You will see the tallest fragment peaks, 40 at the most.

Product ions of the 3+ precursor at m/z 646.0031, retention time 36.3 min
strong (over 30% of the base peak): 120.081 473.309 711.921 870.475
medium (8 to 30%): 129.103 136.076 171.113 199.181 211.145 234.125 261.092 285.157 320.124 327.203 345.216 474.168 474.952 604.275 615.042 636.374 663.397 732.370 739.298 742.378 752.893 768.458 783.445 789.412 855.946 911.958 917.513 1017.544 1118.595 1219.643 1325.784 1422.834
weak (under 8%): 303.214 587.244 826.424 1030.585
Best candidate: unassigned
Precursor neutral mass: 1934.987 Da
Seems to contain ions of: MELSYDPPIIPPVVLKDEIEKR [z=4] - b2 261.09, y2 303.21, b6 739.30, y6 789.41, y8 1030.59, y11 1325.78, y12 1422.83

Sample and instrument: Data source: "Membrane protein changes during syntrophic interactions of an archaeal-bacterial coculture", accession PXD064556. The study covers Nitratidesulfovibrio vulgaris str. Hildenborough and Methanococcus maripaludis S2. Sample conditions: treatment: monoculture; material: whole cells; medium: CCMA medium, anaerobic, 37 °C; time: stationary phase. Cleavage enzyme: trypsin. Fragmentation: HCD; instrument: Orbitrap Exploris 480.